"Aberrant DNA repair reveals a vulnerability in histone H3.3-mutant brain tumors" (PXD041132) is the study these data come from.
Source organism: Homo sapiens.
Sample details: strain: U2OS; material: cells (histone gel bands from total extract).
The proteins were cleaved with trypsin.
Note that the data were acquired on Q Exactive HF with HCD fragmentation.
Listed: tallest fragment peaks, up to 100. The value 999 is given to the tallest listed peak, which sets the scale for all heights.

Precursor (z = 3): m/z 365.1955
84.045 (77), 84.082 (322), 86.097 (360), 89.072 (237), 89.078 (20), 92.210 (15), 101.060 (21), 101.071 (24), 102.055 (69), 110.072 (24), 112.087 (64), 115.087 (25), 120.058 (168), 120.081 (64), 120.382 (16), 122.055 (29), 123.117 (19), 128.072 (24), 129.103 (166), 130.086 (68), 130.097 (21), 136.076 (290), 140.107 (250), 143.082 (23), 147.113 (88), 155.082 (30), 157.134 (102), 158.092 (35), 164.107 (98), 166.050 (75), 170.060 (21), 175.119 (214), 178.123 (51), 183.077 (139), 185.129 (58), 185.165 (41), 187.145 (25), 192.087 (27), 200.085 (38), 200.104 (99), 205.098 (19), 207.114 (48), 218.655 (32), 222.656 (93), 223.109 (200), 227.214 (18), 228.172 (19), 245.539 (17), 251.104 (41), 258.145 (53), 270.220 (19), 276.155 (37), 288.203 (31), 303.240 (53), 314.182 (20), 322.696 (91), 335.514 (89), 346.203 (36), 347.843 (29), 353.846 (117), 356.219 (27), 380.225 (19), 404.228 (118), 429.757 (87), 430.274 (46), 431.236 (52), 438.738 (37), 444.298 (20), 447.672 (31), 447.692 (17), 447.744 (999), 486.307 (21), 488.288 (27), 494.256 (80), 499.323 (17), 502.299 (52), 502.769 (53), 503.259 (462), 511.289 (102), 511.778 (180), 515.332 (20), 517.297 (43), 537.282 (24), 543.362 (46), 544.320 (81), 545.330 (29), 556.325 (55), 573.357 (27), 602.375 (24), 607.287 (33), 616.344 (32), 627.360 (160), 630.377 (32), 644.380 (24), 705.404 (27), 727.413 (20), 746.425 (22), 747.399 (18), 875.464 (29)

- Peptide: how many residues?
  9 residues long.

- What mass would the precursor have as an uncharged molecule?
  The value is 1092.565 Da, the product of (m/z − 1.00728) and 3.

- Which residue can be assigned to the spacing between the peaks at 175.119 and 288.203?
  Measured gap 113.084 versus residue mass 113.084: a match to leucine or isoleucine (L/I).

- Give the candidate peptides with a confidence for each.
  AQSYAERLR [0.99]

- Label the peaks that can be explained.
  84.05 is imm E-H2O, 86.10 is imm L/I, 101.07 is imm Q, 102.06 is imm E, 112.09 is imm R-NH3, 136.08 is imm Y, 158.09 is y1-NH3+, 175.12 is y1+, 183.08 is b2-NH3+, 200.10 is b2+, 222.66 is y3++, 223.11 is internal SY-CO, 251.10 is internal SY, 288.20 is y2+, 314.18 is y5-NH3++, 322.70 is y5++, 404.23 is y6++, 438.74 is y7-H2O++, 447.74 is y7++, 502.77 is y8-H2O++, 503.26 is y8-NH3++, 511.78 is y8++, 556.33 is y4-NH3+, 627.36 is y5-NH3+, 644.38 is y5+

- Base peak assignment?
  Ion y7++ is the peak at m/z 447.744: the last 7 residues (SYAERLR), charge 2+.

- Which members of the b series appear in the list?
  b2.

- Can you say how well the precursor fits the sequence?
  The deviation from the calculated m/z of 365.1965 is -2.7 ppm.